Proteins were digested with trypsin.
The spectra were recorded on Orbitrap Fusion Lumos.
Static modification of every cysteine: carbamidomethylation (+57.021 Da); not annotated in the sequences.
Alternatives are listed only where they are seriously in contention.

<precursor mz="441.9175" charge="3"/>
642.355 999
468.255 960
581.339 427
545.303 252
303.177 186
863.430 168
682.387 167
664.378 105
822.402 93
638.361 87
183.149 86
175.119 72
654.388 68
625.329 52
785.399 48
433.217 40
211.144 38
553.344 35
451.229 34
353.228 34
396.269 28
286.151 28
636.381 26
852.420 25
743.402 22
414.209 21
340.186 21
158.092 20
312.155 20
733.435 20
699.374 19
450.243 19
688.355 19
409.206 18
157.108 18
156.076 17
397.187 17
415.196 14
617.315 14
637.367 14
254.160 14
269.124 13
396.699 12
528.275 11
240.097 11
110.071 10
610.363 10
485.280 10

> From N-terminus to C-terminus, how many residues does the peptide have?
11 residues.

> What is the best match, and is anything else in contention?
{"RPVDITPLEQR": "near certain, 99%"}

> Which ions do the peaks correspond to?
y(5) (642.355), b(4) (468.255), b(5) (581.339), y(4) (545.303), y(2) (303.177), b(6) (682.387), b(6)-18 (664.378), internal-PL-28 (183.149), y(1) (175.119), a(6) (654.388), y(5)-17 (625.329), internal-PL (211.144), a(5) (553.344), b(4)-17 (451.229), b(3) (353.228), y(2)-17 (286.151), y(6) (743.402), y(3)-18 (414.209), internal-PLE (340.186), y(1)-17 (158.092), internal-PVD (312.155), b(4)-18 (450.243), y(1)-18 (157.108), y(3)-17 (415.196), b(2) (254.160), y(4)-17 (528.275)

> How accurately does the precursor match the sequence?
A theoretical m/z of 441.9175 puts the error at 0.0 ppm.

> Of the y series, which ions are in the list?
y1, y2, y4, y5 and y6.